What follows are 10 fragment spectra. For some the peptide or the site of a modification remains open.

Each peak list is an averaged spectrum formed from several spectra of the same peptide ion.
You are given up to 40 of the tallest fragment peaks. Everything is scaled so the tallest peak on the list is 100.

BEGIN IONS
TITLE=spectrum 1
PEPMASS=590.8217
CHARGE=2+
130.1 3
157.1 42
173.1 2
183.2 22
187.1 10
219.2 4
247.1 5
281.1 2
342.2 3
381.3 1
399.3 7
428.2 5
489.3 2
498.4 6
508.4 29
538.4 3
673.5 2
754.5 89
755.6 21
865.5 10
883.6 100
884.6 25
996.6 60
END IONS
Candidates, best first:
1. SPLEVFVSFR [0.90]
Chemical formula: C56H85N13O15
Share of listed intensity explained: 87%
Matched peaks: a2 at 157.1, a4 at 399.3, a5 at 498.4, y4 at 508.4, y9-H2O²⁺ at 538.4, b6 at 673.5, y6 at 754.5, y6 isotope at 755.6, y7-H2O at 865.5, y7 at 883.6, y7 isotope at 884.6, y8 at 996.6

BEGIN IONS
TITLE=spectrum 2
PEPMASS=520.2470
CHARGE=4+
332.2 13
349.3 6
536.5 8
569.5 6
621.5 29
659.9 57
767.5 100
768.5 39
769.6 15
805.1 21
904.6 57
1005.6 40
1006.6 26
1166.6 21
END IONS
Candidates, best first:
1. TSAGHPFSQC(+57.02)THFNAFIR [0.90]
Chemical formula: C92H132N28O26S
Share of listed intensity explained: 75%
Matched peaks: y13-H2O³⁺ at 536.5, y17³⁺ at 659.9, y6 at 767.5, y6 isotope at 768.5, y7 at 904.6, y8 at 1005.6, y8 isotope at 1006.6

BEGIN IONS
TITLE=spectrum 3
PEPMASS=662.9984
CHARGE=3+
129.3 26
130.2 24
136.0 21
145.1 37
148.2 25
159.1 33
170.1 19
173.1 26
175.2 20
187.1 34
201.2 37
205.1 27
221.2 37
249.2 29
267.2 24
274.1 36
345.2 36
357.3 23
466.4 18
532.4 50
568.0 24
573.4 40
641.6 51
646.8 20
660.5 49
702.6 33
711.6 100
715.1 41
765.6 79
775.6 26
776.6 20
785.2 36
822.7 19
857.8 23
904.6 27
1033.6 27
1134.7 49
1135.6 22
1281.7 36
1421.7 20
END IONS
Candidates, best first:
1. SGEAITFFTEEDKPFLR [0.99]
Chemical formula: C91H135N21O29
Share of listed intensity explained: 50%
Matched peaks: b2 at 145.1, b4²⁺ at 173.1, y1 at 175.2, b3 at 274.1, b4 at 345.2, y4 at 532.4, y9²⁺ at 568.0, y10²⁺ at 641.6, y5 at 660.5, y11²⁺ at 715.1, y12²⁺ at 765.6, y6 at 775.6, y14²⁺ at 857.8, y7 at 904.6, y8 at 1033.6, y9 at 1134.7, y9 isotope at 1135.6, y10 at 1281.7

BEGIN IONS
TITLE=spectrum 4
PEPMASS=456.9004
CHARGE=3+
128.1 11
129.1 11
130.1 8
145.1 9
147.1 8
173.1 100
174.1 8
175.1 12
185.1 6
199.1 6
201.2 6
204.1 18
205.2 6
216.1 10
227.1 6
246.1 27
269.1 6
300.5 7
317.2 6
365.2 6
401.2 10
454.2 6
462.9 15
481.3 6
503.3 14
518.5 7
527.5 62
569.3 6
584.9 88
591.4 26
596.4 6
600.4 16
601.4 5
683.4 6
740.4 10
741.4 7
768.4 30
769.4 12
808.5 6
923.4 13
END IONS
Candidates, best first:
1. SIDERPAPGAEAR [0.99]
Chemical formula: C56H93N19O21
Share of listed intensity explained: 61%
Matched peaks: a2 at 173.1, y1 at 175.1, b2 at 201.2, y2 at 246.1, y5 at 503.3, y10-H2O²⁺ at 518.5, y10²⁺ at 527.5, y11²⁺ at 584.9, y6 at 600.4, b5 at 601.4, y8 at 768.4, b9 at 923.4

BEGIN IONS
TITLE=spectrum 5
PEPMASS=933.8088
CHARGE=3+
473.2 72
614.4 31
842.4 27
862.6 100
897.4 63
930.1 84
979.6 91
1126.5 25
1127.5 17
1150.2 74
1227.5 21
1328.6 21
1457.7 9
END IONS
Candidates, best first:
1. VDKGTIEVVGTDKETTTQGHDDLGKR [0.90]
Chemical formula: C116H195N35O45
Share of listed intensity explained: 100%
Matched peaks: y4 at 473.2, b6 or y11²⁺ at 614.4, b8 at 842.4, y24³⁺ at 862.6, y8 at 897.4, y17²⁺ at 930.1, y18²⁺ at 979.6, y10 at 1126.5, y10 isotope at 1127.5, y21²⁺ at 1150.2, y11 at 1227.5, y12 at 1328.6, y13 at 1457.7

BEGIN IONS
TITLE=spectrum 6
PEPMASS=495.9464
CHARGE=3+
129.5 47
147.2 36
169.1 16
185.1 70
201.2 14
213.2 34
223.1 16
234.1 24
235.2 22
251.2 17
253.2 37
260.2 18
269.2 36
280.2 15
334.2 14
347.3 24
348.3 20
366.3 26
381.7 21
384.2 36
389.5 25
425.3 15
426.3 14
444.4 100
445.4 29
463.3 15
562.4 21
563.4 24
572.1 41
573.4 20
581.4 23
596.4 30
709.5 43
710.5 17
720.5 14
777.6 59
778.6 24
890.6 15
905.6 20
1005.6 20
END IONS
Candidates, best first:
1. VLMHDIPVHPSLK [0.99]
Chemical formula: C68H112N18O17S
Share of listed intensity explained: 61%
Matched peaks: y1 at 147.2, a2 at 185.1, b2 at 213.2, y2 at 260.2, y3 at 347.3, y10³⁺ at 381.7, y7²⁺ at 389.5, y11³⁺ at 425.3, y4 at 444.4, y4 isotope at 445.4, y12³⁺ or b4-H2O at 463.3, y10²⁺ at 572.1, y5 at 581.4, b5 at 596.4, b6 at 709.5, b6 isotope at 710.5, y7 at 777.6, y7 isotope at 778.6, y8 at 890.6, b8 at 905.6, y9 at 1005.6

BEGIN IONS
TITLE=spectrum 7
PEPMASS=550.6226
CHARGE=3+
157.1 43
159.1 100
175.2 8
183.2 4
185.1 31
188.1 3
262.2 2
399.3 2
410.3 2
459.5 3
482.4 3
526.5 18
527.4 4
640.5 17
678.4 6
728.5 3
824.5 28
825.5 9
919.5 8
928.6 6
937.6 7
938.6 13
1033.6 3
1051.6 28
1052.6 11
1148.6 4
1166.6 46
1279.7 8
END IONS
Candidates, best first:
1. SVIAIDGGLFEHYTK [0.90]
Chemical formula: C76H116N18O23
Share of listed intensity explained: 68%
Matched peaks: a2 at 159.1, y9²⁺ at 526.5, y11²⁺ at 640.5, y6 at 824.5, y6 isotope at 825.5, y7-H2O at 919.5, y7 at 937.6, y9-H2O at 1033.6, y9 at 1051.6, y9 isotope at 1052.6, y10-H2O at 1148.6, y10 at 1166.6, y11 at 1279.7

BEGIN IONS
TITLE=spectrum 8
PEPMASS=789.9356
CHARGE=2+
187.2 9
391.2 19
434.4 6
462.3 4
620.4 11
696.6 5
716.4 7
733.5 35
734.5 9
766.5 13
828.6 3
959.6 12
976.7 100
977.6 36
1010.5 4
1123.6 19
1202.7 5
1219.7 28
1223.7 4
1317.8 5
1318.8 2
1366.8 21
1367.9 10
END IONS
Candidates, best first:
1. VLFGGEPLANHSIPK [0.90]
Chemical formula: C73H115N19O20
Share of listed intensity explained: 63%
Matched peaks: y7 at 766.5, y9-NH3 at 959.6, y9 at 976.7, y9 isotope at 977.6, y12-NH3 at 1202.7, y12 at 1219.7, b13-H2O at 1317.8, y13 at 1366.8, y13 isotope at 1367.9

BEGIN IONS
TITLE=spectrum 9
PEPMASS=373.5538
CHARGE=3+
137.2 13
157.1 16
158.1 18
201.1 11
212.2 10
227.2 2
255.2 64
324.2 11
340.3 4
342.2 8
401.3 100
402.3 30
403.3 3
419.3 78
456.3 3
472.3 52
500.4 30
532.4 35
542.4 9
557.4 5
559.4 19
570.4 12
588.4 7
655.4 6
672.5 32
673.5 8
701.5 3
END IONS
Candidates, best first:
1. RPFVSLFPR [0.99]
Chemical formula: C54H83N15O11
Share of listed intensity explained: 69%
Matched peaks: y1-H2O at 157.1, y1-NH3 at 158.1, b3²⁺ at 201.1, y2-NH3 at 255.2, b6-NH3²⁺ or b6-H2O²⁺ at 342.2, b3 at 401.3, b3 isotope at 402.3, y3 at 419.3, b4 at 500.4, y4 at 532.4, b5-NH3 at 570.4, y6-NH3 at 701.5

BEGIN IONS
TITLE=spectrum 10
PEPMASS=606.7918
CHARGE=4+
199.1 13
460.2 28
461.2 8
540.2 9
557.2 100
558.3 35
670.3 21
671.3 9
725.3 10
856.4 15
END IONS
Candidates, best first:
1. VDKETM(+15.99)EM(+15.99)LAALGM(+15.99)ADLPGVER [0.60]
2. another sequence or form [0.40]
Matched peaks: y4 at 460.2, y4 isotope at 461.2, y5-NH3 at 540.2, y5 at 557.2, y5 isotope at 558.3, y6 at 670.3, y6 isotope at 671.3, y8 at 856.4

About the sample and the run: Derived from Zea mays. Fragmented by HCD. Expect fragment mass errors of up to 0.5 m/z.